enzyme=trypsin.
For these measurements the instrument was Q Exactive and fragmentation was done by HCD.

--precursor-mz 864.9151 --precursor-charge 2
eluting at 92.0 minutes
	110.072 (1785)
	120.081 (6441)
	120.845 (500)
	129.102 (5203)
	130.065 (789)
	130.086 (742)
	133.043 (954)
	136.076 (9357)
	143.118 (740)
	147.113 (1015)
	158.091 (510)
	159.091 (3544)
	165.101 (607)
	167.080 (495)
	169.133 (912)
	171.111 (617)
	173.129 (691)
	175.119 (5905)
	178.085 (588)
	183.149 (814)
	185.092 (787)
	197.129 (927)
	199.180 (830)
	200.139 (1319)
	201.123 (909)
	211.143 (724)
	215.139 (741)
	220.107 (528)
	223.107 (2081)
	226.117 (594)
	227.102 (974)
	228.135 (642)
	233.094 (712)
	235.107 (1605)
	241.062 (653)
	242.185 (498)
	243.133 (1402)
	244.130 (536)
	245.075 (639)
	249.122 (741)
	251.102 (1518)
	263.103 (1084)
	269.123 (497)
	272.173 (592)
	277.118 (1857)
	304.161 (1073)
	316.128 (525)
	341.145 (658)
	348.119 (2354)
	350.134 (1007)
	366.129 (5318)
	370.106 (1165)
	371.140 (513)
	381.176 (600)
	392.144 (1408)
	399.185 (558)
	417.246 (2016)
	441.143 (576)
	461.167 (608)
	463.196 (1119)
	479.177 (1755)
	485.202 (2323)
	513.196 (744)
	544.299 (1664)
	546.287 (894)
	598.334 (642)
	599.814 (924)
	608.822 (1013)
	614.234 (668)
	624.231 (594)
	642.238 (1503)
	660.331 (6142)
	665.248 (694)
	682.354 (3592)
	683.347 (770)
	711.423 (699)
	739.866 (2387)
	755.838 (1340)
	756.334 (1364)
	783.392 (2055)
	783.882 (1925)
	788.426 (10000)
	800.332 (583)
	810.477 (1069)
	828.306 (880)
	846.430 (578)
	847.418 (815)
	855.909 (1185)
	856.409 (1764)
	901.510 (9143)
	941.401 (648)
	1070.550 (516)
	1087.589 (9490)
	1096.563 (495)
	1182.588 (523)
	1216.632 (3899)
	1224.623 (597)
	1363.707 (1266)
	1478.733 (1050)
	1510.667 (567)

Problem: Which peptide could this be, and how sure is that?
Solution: YSDFEWLKNELER [0.99]

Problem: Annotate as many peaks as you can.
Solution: 120.081: immonium F | 136.076: immonium Y | 158.091: y1-NH3 | 159.091: immonium W | 175.119: y1 | 215.139: EL-CO internal | 223.107: a2 | 233.094: b2-H2O | 235.107: DF-CO internal | 242.185: LK internal | 243.133: EL internal | 249.122: FE-CO internal | 251.102: b2 | 263.103: DF internal | 277.118: FE internal | 304.161: y2 | 316.128: EW internal | 348.119: b3-H2O | 350.134: SDF internal | 366.129: b3 | 392.144: DFE internal | 417.246: y3 | 463.196: FEW internal | 479.177: SDFE internal | 485.202: a4 | 513.196: b4 | 544.299: y8++ | 546.287: y4 | 599.814: y9-H2O++ | 608.822: y9++ | 624.231: b5-H2O | 642.238: b5 | 660.331: y5 | 682.354: y10++ | 739.866: y11++ | 788.426: y6 | 855.909: precursor-H2O++ | 856.409: precursor-NH3++ | 901.510: y7 | 941.401: b7 | 1087.589: y8 | 1216.632: y9 | 1363.707: y10 | 1478.733: y11